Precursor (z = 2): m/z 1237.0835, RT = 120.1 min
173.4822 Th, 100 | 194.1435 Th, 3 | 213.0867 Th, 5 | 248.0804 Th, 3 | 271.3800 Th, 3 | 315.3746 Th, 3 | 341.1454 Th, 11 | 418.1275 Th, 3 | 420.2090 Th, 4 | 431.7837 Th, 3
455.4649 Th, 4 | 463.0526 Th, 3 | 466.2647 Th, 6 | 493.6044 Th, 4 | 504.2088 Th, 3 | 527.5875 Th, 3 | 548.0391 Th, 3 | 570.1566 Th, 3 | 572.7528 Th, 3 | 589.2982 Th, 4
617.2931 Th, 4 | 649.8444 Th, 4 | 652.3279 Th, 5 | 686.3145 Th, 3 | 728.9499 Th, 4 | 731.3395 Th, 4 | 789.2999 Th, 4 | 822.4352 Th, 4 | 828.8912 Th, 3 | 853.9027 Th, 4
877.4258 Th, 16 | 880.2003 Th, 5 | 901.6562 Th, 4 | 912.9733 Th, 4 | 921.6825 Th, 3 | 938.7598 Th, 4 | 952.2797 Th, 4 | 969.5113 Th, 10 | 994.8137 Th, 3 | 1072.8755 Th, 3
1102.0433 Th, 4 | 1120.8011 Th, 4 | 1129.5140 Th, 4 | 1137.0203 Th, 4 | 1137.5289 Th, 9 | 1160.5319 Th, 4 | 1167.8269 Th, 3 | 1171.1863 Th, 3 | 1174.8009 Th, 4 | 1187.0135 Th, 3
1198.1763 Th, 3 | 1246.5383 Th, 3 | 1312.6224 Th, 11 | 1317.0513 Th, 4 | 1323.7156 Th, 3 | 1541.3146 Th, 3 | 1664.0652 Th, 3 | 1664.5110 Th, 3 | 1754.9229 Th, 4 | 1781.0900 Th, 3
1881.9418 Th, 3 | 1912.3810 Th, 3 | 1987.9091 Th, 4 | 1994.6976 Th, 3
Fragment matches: 466.2647 = y4; 652.3279 = y6 +AD; 822.4352 = y8 +AV; 1312.6224 = y12; 1137.0203 = y20^2; 686.3145 = b6-H2O; 1137.5289 = y20^2 13C
Proposed sequence: VTPDQYLNTEPFMDAVADTFAK - 0.90
Modified residues: none; Backbone bonds with an ion: 5 of 21; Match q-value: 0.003; Protein match: Isocitrate dehydrogenase [NADP] (CHLRE_04g214500v5, A0A2K3DTT8); Location: 416-437; Organism: Chlamydomonas reinhardtii; Observed mass: 2472.152 Da; Order not fixed by the main ion series: V1-T2, P3-E10, P11-D14, A15-V16, A17-D18, T19-K22

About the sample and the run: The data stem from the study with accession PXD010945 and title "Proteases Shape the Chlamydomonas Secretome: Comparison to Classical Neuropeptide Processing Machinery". The biological material was derived from Chlamydomonas reinhardtii. The sample: material: soluble secretome of mating gametes; extract: SDS-PAGE gel slice, tryptic digest. Protease used: trypsin. Spectra from Orbitrap Fusion, fragmentation method HCD.